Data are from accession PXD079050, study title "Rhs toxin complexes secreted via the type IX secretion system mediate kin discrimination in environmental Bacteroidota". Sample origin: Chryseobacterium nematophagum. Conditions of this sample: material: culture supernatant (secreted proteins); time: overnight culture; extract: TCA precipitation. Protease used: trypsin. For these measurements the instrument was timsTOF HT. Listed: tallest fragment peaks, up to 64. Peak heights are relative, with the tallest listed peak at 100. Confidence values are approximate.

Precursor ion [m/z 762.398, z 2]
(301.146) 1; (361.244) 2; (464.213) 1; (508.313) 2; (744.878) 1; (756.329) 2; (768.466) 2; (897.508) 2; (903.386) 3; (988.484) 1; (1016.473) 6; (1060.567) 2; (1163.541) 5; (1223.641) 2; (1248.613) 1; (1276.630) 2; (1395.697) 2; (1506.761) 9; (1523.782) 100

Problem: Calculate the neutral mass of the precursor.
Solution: It is 1522.781 Da, since (m/z − 1.00728) × 2 gives that value.

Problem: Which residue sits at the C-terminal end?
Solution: Lysine, K.

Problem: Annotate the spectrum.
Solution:
361.244 y3 +LTK
508.313 y4 +F
768.466 y6 +FL
897.508 y7 +E
1060.567 y8 +Y
1223.641 y9 +Y
1395.697 y11 +GD
301.146 b3 +KGD
464.213 b4 +Y
756.329 b6 +YE
903.386 b7 +F
1016.473 b8 +L
1163.541 b9 +F
1276.630 b10 +L
988.484 a8
1523.782 p

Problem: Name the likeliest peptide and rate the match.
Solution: KGDYYEFLFLTK
Conf.: very high, 99%

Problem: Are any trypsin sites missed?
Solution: missed=1; after K1.

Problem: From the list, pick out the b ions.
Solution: b3, b4, b6, b7, b8, b9 and b10.

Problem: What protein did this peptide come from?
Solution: Fumarate hydratase class I (D1631_04175, A0A3M7TEX2), residues 171 to 182 (other genes whose proteins hold it: 1).